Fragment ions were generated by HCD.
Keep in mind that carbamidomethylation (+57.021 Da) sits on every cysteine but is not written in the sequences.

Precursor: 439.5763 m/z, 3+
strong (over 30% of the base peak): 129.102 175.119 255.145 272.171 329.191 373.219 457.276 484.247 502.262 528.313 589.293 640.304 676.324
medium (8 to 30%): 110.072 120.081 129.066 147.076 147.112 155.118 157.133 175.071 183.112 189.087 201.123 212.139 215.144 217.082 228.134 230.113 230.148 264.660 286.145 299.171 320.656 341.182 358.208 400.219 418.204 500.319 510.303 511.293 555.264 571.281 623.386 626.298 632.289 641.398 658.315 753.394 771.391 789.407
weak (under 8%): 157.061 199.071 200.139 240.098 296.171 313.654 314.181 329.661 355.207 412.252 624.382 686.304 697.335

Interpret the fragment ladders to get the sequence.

Since the precursor at m/z 439.5763 has charge 3+, its neutral mass is 1315.707 Da.

From the C-terminus, the y series, with water plus one proton (19.018) as its origin:
y1 175.119: +156.101 = R
y2 272.171: +97.052 = P
y3 373.219: +101.048 = T
y4 502.262: +129.043 = E
y5 589.293: +87.031 = S
y6 676.324: +87.031 = S
y7 789.407: +113.083 = L/I
From the last y ion up to MH+: 527.31 = a gap, left open

b series, read from the N-terminus, starting from a proton (1.007):
b2 230.148: +229.141 = a gap that may be K + T (this step gives no order)
b3 358.208: +128.060 = Q
b4 457.276: +99.068 = V
b5 528.313: +71.037 = A
b6 641.398: +113.085 = L/I

Partial sequence: (229.141 Da)QVALSSETPR. L = Leu or Ile.

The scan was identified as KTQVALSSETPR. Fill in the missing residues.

KT accounts for the 229.141 gap (calc. 229.143).
Whole peptide: calculated 1315.710 Da, measured 1315.707.

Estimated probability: 0.99
Assigned peaks: y1 (175.12) | y2 (272.17) | y3 (373.22) | y4 (502.26) | y5 (589.29) | y6 (676.32) | y7 (789.41) | b2 (230.15) | b3 (358.21) | b4 (457.28) | b5 (528.31) | b5(2+) (264.66) | b6 (641.40) | y2-NH3 (255.15) | y3-H2O (355.21) | y4-H2O (484.25) | y5-H2O (571.28) | y5-H2O(2+) (286.15) | y6-H2O (658.32) | y6-H2O(2+) (329.66) | y7-H2O (771.39) | b2-H2O (212.14) | b3-NH3 (341.18) | b5-H2O (510.30) | b6-H2O (623.39) | a5 (500.32) | SS-CO internal (147.08) | SS-H2O internal (157.06) | SS internal (175.07) | LS-H2O internal (183.11) | SE-CO internal (189.09) | SE-H2O internal (199.07) | QV-CO internal (200.14) | LS internal (201.12) | SE internal (217.08) | QV internal (228.13) | TQ internal (230.11) | QVA internal (299.17) | TQVA internal (400.22) | QVAL internal (412.25)